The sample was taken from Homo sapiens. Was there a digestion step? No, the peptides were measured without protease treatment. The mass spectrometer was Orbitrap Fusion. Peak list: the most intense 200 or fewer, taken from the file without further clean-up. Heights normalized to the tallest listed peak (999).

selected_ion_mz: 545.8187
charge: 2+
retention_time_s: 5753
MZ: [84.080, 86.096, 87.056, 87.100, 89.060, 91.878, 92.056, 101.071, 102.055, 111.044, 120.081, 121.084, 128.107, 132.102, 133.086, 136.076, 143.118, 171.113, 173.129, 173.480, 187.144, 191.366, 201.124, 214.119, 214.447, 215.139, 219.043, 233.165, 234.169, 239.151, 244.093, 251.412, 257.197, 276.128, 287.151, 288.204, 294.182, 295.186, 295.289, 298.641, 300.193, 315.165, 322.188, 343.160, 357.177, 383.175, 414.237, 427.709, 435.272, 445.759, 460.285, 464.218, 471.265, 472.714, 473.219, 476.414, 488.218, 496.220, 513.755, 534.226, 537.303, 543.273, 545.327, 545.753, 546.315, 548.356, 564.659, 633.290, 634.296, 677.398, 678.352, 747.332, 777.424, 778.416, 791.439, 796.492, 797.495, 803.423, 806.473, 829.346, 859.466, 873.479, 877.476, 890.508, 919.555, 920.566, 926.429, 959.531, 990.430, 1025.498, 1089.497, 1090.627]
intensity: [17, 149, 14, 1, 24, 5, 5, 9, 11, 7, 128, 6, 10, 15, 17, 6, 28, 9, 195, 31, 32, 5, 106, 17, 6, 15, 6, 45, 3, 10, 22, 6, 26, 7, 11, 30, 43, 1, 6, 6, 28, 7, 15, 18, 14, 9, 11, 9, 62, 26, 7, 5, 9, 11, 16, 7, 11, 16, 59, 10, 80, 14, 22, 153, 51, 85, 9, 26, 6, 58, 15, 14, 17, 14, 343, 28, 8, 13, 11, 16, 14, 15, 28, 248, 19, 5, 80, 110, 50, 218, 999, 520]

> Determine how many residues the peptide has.
Peptide length = 9 residues.

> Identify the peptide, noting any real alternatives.
SLVNEIFRL
P(correct): 99%
Other candidates: none in contention

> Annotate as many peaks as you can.
132.102 -> y_1, 288.204 -> y_2, 435.272 -> y_3, 548.356 -> y_4, 677.398 -> y_5, 791.439 -> y_6, 890.508 -> y_7, 445.759 -> y_7²⁺, 201.124 -> b_2, 300.193 -> b_3, 414.237 -> b_4, 543.273 -> b_5, 803.423 -> b_7, 959.531 -> b_8, 873.479 -> y_7-NH3, 471.265 -> b_8-H2O²⁺, 173.129 -> a_2, 537.303 -> parent-NH3²⁺, 1090.627 -> parent, 343.160 -> int(VNE), 357.177 -> int(NEI), 86.096 -> immonium L/I, 87.056 -> immonium N, 102.055 -> immonium E, 120.081 -> immonium F, 87.100 -> immonium L/I iso1, 121.084 -> immonium F iso1

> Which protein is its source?
Mitochondrial inner membrane protease ATP23 homolog (ATP23, Q9Y6H3), residues 162 to 170.

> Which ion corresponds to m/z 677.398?
That's y_5 at m/z 677.398, in other words the last 5 residues (EIFRL), charge 1+.

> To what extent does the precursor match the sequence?
Calc. m/z 545.8164, error +4.2 ppm.